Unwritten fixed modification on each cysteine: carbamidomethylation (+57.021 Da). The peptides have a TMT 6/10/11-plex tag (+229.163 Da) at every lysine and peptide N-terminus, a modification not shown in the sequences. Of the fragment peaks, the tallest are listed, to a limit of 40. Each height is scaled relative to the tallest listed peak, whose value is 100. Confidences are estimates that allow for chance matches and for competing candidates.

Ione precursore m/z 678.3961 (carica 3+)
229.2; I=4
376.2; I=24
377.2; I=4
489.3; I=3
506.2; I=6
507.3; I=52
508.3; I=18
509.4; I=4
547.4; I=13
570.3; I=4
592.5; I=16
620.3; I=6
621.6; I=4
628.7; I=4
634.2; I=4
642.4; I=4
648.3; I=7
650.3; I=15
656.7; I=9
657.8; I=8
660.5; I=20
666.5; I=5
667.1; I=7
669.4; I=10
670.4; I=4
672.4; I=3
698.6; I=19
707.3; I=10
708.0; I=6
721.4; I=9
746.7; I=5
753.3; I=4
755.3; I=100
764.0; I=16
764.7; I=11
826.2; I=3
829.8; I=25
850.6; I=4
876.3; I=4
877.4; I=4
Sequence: QVIVAESNLETLMK
How sure: confident
Alternatives: none
Modified residues: only the fixed ones
From protein: EIF5-mimic protein (PAPYR_8504, A0ABQ8UFZ7)
Protein positions: 199-212
Organism: Paratrimastix pyriformis
Specificity: one end was not made by the enzyme
Residues the ladder does not order: Q1-I3, A5-L9
Interpreted peaks: 376.2 = y1 +K, 507.3 = y2 +M, 620.3 = y3 +L, 721.4 = y4 +T, 850.6 = y5 +E, 570.3 = b3 +QVI, 669.4 = b4 +V, 592.5 = b9^2+, 656.7 = b10^2+ +E, 707.3 = b11^2+ +T, 764.0 = b12^2+ +L, 489.3 = y2-H2O, 698.6 = b11-H2O^2+, 755.3 = b12-H2O^2+, 829.8 = b13^2+ or y13-H2O^2+, 377.2 = y1 isotope, 508.3 = y2 isotope, 670.4 = b4 isotope

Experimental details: Sample origin: Paratrimastix pyriformis. Sample details: material: cells; tmt channels: differential centrifugation subcellular fractions (LOPIT). Digestion: trypsin. Run on Orbitrap Fusion, fragmented with CID. Fragments were measured at unit resolution, so match them within 0.5 m/z.